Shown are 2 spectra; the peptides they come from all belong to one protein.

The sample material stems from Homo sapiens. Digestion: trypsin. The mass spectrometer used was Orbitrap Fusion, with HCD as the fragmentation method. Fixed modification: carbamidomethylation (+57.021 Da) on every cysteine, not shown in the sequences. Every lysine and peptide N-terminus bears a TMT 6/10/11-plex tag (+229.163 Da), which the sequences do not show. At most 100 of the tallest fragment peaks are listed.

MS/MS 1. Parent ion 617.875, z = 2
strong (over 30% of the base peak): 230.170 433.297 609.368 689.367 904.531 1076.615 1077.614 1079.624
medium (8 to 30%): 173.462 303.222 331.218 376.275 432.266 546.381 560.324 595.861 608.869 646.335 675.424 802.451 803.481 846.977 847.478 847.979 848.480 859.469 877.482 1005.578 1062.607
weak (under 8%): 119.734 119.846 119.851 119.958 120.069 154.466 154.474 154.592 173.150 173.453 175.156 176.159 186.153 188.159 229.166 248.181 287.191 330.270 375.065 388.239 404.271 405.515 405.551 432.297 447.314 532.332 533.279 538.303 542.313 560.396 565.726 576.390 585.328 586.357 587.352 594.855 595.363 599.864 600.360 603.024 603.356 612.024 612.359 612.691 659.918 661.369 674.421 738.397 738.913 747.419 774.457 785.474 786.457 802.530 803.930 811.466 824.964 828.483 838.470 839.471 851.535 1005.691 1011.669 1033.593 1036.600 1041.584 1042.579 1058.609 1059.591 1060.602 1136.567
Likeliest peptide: TTQELGK
Est. probability: 0.99
Also possible: none found
Labelled peaks: 230.17 = intact tag | 689.37 = b4 | 904.53 = y6 | 433.30 = y2 | 609.37 = precursor-H2O^2+i | 546.38 = y3 | 608.87 = precursor-H2O^2 | 331.22 = b1 | 675.42 = y4 | 802.45 = b5 | 803.48 = y5 | 376.28 = y1 | 560.32 = b3 | 432.27 = b2 | 859.47 = b6 | 303.22 = a1 | 661.37 = a4 | 774.46 = a5 | 786.46 = y5-NH3 | 532.33 = a3 | 542.31 = b3-H2O | 404.27 = a2 | 785.47 = y5-H2O

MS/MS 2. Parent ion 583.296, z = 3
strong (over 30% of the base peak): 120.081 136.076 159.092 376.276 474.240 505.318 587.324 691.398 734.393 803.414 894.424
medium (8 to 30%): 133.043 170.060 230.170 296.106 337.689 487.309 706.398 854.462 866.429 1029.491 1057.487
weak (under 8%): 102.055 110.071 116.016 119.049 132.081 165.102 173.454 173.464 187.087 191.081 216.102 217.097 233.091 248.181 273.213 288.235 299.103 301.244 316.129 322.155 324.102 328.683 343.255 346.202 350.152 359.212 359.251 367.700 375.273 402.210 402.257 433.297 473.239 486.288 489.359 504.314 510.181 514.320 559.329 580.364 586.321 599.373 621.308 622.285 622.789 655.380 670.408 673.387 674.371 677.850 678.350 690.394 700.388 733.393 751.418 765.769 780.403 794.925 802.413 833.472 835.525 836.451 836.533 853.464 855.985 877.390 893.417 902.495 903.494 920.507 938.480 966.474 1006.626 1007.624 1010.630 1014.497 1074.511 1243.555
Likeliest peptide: EDLFCYWEK
Est. probability: 0.99
Also possible: none found
Labelled peaks: 505.32 = y2 | 691.40 = y3 | 734.39 = b4 | 136.08 = imm(Y) | 587.32 = b3 | 376.28 = y1 | 894.42 = b5 | 159.09 = imm(W) | 120.08 = imm(F) | 474.24 = b2 | 854.46 = y4 | 133.04 = imm(C(cam)) | 1057.49 = b6 | 866.43 = a5 | 1029.49 = a6 | 230.17 = intact tag | 487.31 = y2-H2O | 706.40 = a4 | 337.69 = y3-NH3^2 | 296.11 = int CY-CO | 559.33 = a3 | 322.16 = int YW-CO | 1014.50 = y5 | 359.21 = b1 | 350.15 = int YW | 324.10 = int CY | 673.39 = y3-H2O | 1243.56 = b7 | 346.20 = y3^2 | 674.37 = y3-NH3 | 316.13 = int WE | 836.45 = y4-H2O | 102.06 = imm(E) | 510.18 = int CYW | 359.25 = y1-NH3

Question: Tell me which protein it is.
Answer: Golgi-associated RAB2 interactor protein 3 (GARIN3, Q8TC56).

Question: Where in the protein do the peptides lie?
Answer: EDLFCYWEK (162-170), TTQELGK (511-517).

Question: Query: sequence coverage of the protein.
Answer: The protein has 605 residues and they cover 16 of them (3%).